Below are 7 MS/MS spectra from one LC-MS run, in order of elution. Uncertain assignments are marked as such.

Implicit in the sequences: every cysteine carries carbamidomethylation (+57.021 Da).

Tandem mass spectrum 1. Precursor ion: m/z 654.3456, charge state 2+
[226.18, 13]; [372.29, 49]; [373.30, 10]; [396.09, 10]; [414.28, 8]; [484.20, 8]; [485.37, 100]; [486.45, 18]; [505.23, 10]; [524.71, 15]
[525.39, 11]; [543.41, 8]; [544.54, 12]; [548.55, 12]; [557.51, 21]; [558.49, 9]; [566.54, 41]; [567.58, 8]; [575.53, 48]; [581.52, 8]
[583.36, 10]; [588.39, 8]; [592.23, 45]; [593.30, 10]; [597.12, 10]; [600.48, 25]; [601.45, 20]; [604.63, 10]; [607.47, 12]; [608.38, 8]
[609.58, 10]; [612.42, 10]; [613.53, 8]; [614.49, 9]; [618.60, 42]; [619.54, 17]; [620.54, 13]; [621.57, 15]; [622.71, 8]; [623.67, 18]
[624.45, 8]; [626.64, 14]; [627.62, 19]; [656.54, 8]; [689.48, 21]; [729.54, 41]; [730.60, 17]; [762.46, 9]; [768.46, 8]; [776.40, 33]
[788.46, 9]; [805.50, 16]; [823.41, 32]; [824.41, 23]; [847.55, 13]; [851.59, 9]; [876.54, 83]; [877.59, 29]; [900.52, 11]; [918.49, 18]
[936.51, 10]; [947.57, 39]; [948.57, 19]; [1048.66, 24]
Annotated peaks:
- y3+, 372.29
- y4+, 485.37
- y5+, 600.48
- y6+, 729.54
- y7+, 876.54
- y8+, 947.57
- y9+, 1048.66
- y10++, 575.53
- b8+, 823.41
- b9+, 936.51
- y5-NH3+, 583.36
- y10-H2O++, 566.54
- b5-H2O+, 414.28
- b9-H2O+, 918.49
- y3+ isotope, 373.30
- y4+ isotope, 486.45
- y6+ isotope, 730.60
- y7+ isotope, 877.59
- y8+ isotope, 948.57
Match: ASTTAFEDIPKK
Probability correct: 0.99
Modified residues: none
Chemical formula: C58H94N14O20
Calculated monoisotopic mass: 1306.6769 Da
Precursor error: -0.2 ppm
Intensity explained: 50%
Source protein: Phospholipid-transporting ATPase accessory subunit CDC50 (CDC50, P25656)
Taxon: Saccharomyces cerevisiae

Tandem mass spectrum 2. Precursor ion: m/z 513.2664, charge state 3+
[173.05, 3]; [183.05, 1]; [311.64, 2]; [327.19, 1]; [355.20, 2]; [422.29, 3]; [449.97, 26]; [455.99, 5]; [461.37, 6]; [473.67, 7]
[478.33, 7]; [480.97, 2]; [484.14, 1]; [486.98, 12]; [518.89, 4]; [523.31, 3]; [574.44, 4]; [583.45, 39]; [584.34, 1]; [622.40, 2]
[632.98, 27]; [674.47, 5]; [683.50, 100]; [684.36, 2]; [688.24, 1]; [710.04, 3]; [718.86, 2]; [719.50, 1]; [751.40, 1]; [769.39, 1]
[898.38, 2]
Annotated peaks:
- y4+, 523.31
- y5+, 622.40
- y8++, 461.37
- y9++, 518.89
- y10++, 583.45
- y11++, 632.98
- y11+++, 422.29
- y12++, 683.50
- y12+++, 455.99
- y13++, 718.86
- b2+, 173.05
- y10-H2O++, 574.44
- y13-H2O++, 710.04
- b9-H2O++ or y12-H2O+++, 449.97
Match: TATVEDGIEVGYRK
Probability correct: 0.99
Modified residues: none
Chemical formula: C66H108N18O24
Calculated monoisotopic mass: 1536.7784 Da
Precursor error: -0.7 ppm
Intensity explained: 82%
Source protein: Phospholipid-transporting ATPase DRS2 (DRS2, P39524)
Taxon: Saccharomyces cerevisiae

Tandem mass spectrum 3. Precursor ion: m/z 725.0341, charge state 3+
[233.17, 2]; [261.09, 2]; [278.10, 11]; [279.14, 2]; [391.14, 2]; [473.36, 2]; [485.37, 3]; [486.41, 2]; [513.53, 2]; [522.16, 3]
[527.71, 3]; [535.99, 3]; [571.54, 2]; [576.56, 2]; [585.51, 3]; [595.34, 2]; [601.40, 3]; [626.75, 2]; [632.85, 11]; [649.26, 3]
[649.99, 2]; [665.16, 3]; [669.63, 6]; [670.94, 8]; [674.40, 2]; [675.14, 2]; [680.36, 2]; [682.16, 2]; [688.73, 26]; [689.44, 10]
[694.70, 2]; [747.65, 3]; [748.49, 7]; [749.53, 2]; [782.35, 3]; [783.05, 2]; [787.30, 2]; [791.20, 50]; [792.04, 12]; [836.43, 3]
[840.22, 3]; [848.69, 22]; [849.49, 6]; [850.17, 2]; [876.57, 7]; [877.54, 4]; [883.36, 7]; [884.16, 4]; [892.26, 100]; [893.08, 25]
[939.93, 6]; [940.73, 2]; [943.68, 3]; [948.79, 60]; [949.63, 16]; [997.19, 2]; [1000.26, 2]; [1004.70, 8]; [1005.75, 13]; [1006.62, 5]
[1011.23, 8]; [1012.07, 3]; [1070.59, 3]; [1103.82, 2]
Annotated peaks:
- y4+, 473.36
- y5+, 601.40
- y6+, 748.49
- y7+, 876.57
- y8+, 1004.70
- y11++, 669.63
- y12++, 747.65
- y13++, 791.20
- y14++, 848.69
- y15++, 892.26
- y16++, 948.79
- y16+++, 632.85
- y17++, 1005.75
- y17+++, 670.94
- b2+, 278.10
- b6+, 680.36
- b7+, 836.43
- b9+, 1070.59
- b9++, 535.99
- b10++, 585.51
- b16++, 943.68
- b17++, 1000.26
- y6+ isotope, 749.53
- y7+ isotope, 877.54
Match: YNISDSRPHVQQFQNAIR
Probability correct: 0.99
Modified residues: none
Chemical formula: C94H145N31O29
Calculated monoisotopic mass: 2172.0824 Da
Precursor error: -0.9 ppm
Intensity explained: 64%
Source protein: Phospholipid-transporting ATPase DRS2 (DRS2, P39524)
Taxon: Saccharomyces cerevisiae

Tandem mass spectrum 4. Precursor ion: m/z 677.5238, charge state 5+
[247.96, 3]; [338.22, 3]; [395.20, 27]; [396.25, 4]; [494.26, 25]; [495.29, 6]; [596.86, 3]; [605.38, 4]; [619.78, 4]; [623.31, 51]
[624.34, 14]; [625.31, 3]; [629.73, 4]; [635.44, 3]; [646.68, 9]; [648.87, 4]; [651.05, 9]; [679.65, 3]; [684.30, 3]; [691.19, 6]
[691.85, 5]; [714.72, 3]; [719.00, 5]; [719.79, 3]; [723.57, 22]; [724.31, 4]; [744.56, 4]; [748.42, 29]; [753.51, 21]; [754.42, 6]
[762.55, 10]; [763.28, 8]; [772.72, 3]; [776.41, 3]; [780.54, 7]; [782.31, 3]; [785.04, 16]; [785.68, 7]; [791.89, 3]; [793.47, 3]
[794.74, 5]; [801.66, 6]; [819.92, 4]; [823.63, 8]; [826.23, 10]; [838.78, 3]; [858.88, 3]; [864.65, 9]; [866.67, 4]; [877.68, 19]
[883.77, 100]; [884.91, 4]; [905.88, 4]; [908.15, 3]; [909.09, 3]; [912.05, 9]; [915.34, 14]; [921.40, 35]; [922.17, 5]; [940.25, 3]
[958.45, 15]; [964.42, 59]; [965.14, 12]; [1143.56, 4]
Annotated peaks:
- y2+, 338.22
- y3+, 395.20
- y4+, 494.26
- y5+, 623.31
- y7+, 793.47
- y17++, 940.25
- b13++, 753.51
- b22+++, 826.23
- b23+++, 864.65
- b24+++, 883.77
- b25+++, 921.40
- b26+++, 964.42
- y5-H2O+, 605.38
- y7-NH3+, 776.41
- y3+ isotope, 396.25
- y4+ isotope, 495.29
- y5+ isotope, 624.34
Match: SCSIAGHCYIDKIPEDKTATVEDGIEVGYR
Probability correct: 0.90
Modified residues: only the fixed ones
Chemical formula: C144H227N39O51S2
Calculated monoisotopic mass: 3382.5810 Da
Precursor error: +0.5 ppm
Intensity explained: 55%
Source protein: Phospholipid-transporting ATPase DRS2 (DRS2, P39524)
Taxon: Saccharomyces cerevisiae

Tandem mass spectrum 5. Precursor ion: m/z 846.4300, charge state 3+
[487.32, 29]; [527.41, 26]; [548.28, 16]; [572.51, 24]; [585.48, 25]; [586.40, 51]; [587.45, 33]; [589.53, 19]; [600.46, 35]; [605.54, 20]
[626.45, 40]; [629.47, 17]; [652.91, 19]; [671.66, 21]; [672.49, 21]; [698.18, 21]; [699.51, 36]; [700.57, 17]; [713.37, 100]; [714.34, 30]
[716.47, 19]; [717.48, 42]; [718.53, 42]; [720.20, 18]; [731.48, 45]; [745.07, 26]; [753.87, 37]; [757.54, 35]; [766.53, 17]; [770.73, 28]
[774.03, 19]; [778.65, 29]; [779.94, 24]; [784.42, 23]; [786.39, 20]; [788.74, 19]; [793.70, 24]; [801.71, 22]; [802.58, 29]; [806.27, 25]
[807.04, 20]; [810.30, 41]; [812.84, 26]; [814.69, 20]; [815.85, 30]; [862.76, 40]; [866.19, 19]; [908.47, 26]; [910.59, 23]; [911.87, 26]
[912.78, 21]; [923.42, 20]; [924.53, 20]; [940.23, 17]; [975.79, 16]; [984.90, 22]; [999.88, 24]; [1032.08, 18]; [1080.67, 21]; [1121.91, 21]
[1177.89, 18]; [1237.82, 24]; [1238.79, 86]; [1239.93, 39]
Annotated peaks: no ion series assigned
Match: no reliable match

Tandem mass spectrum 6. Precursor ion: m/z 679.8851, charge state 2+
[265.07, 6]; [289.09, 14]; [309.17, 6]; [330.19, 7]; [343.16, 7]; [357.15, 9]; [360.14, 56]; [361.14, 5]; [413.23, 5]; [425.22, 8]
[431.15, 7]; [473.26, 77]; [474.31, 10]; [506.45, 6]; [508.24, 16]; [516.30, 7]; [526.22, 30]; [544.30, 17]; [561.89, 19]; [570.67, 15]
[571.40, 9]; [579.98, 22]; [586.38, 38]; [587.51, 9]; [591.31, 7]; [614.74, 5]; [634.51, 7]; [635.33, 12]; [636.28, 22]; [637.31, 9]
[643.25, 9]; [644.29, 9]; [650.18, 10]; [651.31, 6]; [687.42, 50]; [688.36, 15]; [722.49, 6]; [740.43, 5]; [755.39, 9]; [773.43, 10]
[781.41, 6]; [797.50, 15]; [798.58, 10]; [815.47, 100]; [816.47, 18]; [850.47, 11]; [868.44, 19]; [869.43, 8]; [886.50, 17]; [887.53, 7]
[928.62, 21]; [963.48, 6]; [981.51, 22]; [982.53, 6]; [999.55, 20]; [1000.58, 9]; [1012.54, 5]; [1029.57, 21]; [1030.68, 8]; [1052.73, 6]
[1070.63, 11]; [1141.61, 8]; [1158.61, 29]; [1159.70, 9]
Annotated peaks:
- y2+, 289.09
- y3+, 360.14
- y4+, 473.26
- y5+, 586.38
- y6+, 687.42
- y7+, 815.47
- y8+, 928.62
- y9+, 1029.57
- y10+, 1158.61
- y10++, 579.98
- b3+, 330.19
- b4+, 431.15
- b5+, 544.30
- b7+, 773.43
- b8+, 886.50
- b9+, 999.55
- b10+, 1070.63
- y3-NH3+, 343.16
- y7-H2O+, 797.50
- y9-NH3+, 1012.54
- y10-NH3+, 1141.61
- b4-H2O+, 413.23
- b5-H2O+, 526.22
- b7-H2O+, 755.39
- b8-H2O+, 868.44
- b9-H2O+, 981.51
- b10-H2O+, 1052.73
- a5+, 516.30
- y3+ isotope, 361.14
- y4+ isotope, 474.31
- y5+ isotope, 587.51
- y6+ isotope, 688.36
- y7-H2O+ isotope, 798.58
- y7+ isotope, 816.47
- b8+ isotope, 887.53
- b9+ isotope, 1000.58
- y9+ isotope, 1030.68
- y10+ isotope, 1159.70
Match: TVETLQTLIANR
Probability correct: 0.99
Modified residues: none
Chemical formula: C58H103N17O20
Calculated monoisotopic mass: 1357.7565 Da
Precursor error: -0.6 ppm
Intensity explained: 76%
Source protein: Rho-GTPase-activating protein RGD3 (RGD3, P38870)
Taxon: Saccharomyces cerevisiae

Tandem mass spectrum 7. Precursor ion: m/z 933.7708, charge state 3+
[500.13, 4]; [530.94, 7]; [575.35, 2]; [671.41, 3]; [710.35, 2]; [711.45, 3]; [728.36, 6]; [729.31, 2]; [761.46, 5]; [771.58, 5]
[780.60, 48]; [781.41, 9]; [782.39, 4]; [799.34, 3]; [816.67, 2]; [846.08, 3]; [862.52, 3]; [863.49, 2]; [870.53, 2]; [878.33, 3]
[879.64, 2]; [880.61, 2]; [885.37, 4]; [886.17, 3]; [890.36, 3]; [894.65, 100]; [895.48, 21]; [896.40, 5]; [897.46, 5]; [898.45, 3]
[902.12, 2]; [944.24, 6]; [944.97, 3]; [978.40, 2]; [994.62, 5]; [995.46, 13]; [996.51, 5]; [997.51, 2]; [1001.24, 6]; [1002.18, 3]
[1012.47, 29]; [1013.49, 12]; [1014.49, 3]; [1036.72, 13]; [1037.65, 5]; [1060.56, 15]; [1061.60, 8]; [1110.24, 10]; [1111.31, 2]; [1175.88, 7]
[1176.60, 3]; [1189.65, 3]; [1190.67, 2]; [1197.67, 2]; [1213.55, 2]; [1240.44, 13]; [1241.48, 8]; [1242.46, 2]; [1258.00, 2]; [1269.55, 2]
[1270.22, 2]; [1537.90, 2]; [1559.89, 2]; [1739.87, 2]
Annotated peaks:
- y5+, 575.35
- y7+, 761.46
- y8+, 862.52
- y10+, 1060.56
- y10++, 530.94
- y11+, 1189.65
- y15++, 780.60
- y16++, 846.08
- y17++, 894.65
- y18++, 944.24
- y19++, 1001.24
- y20++, 1036.72
- y21++, 1110.24
- b6+, 728.36
- b7+, 799.34
- b9+, 1012.47
- b11+, 1240.44
- b16+, 1739.87
- b24++, 1269.55
- b9-NH3+, 995.46
- b6+ isotope, 729.31
- y8+ isotope, 863.49
- b9-NH3+ isotope, 996.51
- b9+ isotope, 1013.49
- y10+ isotope, 1061.60
- y11+ isotope, 1190.67
- b11+ isotope, 1241.48
Match: NTAYMFANVPMPGSEEPTTGESLISR
Probability correct: 0.99
Modified residues: none
Chemical formula: C120H187N31O42S2
Calculated monoisotopic mass: 2798.2891 Da
Precursor error: +0.5 ppm
Intensity explained: 71%
Source protein: Rho-GTPase-activating protein RGD2 (RGD2, P43556)
Taxon: Saccharomyces cerevisiae

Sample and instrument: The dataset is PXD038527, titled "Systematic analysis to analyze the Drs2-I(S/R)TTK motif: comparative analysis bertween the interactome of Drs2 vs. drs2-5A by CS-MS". This one is from Saccharomyces cerevisiae. The study examines which proteins bind the ISTTK motif in the N-terminal tail of the yeast flippase Drs2. GFP pull-downs after in vivo DSSO crosslinking compare the interactome of Drs2-GFP with that of the drs2-5A-GFP mutant (ISTTK replaced by AAAAA). Sample conditions: material: cells; treatment: DSSO crosslinking 2.5 mM; extract: GFP-Trap pull-down. Digestion: trypsin. Precursors were fragmented using CID; instrument: LTQ Orbitrap Velos. Fragments were measured at unit resolution, so match them within 0.5 m/z.